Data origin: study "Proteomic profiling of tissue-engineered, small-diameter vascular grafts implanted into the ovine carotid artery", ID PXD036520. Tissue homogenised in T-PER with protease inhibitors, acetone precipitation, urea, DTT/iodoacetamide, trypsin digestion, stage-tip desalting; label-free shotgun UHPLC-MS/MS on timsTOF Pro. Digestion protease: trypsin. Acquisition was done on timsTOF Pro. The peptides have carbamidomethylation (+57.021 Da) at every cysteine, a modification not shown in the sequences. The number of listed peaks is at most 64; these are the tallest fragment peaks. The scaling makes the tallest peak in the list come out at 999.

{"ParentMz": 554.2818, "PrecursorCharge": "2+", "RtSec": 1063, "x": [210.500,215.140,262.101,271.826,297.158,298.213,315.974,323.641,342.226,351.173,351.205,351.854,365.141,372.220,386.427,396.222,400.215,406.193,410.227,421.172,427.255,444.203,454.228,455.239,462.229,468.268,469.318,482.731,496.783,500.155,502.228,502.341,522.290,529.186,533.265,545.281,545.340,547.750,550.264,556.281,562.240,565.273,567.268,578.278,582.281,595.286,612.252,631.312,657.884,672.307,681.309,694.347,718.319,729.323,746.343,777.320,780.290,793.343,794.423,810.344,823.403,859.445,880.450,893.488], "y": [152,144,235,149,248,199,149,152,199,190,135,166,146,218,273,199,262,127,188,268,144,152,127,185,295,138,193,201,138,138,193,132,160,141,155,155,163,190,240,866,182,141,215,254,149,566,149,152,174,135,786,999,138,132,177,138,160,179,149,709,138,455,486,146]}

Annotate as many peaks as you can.
b3 298.213; b4 427.255; y7++ 462.229; p-H2O++ 545.281; y4 550.264; y5 681.309; y6 810.344

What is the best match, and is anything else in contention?
ALLEMQQM[+15.9949]K (0.95)